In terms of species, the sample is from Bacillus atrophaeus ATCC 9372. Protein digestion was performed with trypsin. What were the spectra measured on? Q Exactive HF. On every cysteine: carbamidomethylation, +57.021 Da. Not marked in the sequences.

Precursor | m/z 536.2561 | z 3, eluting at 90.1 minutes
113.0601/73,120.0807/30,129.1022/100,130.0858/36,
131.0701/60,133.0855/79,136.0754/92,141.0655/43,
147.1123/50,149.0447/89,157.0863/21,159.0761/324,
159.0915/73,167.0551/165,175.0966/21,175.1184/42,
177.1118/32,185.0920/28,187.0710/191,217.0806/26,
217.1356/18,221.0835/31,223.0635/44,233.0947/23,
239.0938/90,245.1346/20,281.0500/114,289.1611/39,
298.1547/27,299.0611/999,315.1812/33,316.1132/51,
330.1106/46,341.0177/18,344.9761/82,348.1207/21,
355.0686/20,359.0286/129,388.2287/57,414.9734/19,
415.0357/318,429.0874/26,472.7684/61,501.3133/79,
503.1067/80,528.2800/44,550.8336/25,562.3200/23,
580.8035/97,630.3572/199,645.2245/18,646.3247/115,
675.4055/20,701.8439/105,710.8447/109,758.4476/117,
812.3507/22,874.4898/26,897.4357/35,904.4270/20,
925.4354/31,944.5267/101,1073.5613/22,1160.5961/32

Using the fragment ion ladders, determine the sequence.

The precursor sits at m/z 536.2561 with charge 3+, so the neutral mass is 1605.746 Da.

The y ions, taken from the C-terminus, build up from water plus a proton (19.018):
y1 175.1184: +156.1006 = R
y2 289.1611: +114.0427 = N
y3 388.2287: +99.0676 = V
y4 501.3133: +113.0846 = L/I
y5 630.3572: +129.0439 = E
y6 758.4476: +128.0904 = K
y7 944.5267: +186.0791 = W
y8 1073.5613: +129.0346 = E
y9 1160.5961: +87.0348 = S
MH+ minus the last y ion: 446.16 = a gap, not read here

b series, read from the N-terminus, beginning at a proton (1.007):
b 187.0710: +186.0637 = perhaps W, or A + D, or E + G (order unknown)
b 316.1132: +129.0422 = E

From b 316.1132, y 1160.5961 and the neutral mass: 131.05 = M

The steps fix [gap 186.0637]EMSEWKELVNR, where a mass stands for residues that they leave open. L is written for L/I.

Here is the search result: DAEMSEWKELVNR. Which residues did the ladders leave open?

DA weighs 186.064, for the gap of 186.0637.
The whole peptide comes to 1605.746 Da, against 1605.746 measured.

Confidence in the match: 99%
Peak annotations:
159.08	a2
159.09	imm. W
175.12	y1
187.07	b2
289.16	y2
316.11	b3
330.11	internal EMS-H2O
348.12	internal EMS
388.23	y3
472.77	y7²⁺
501.31	y4
528.28	y8-H2O²⁺
580.80	y9²⁺
630.36	y5
646.32	y10²⁺
701.84	y11-H2O²⁺
710.84	y11²⁺
758.45	y6
944.53	y7
1073.56	y8
1160.60	y9